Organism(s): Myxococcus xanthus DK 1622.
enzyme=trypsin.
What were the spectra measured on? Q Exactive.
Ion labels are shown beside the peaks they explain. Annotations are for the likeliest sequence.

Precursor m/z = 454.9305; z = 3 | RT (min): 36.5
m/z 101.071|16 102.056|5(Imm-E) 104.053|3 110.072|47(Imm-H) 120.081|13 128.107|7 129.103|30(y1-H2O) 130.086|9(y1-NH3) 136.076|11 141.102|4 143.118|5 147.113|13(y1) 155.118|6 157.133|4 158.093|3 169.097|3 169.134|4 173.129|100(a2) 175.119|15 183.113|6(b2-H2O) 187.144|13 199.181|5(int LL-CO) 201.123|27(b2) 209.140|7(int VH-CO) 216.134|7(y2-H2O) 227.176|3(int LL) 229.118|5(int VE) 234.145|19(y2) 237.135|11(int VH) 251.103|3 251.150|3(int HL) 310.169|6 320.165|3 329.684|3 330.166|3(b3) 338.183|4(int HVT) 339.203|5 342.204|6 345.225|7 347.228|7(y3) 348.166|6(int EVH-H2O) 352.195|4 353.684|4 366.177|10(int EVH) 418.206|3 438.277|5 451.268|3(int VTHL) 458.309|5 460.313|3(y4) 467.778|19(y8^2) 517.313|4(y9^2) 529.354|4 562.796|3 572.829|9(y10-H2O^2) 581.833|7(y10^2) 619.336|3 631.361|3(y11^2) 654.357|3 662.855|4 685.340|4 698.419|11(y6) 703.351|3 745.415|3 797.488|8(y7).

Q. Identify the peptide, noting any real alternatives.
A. TVEVHVTHLLSK [very strong, 99%]

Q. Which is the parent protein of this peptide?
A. Transcriptional regulator, LuxR family (MXAN_6889, Q1CX69), residues 347 to 358.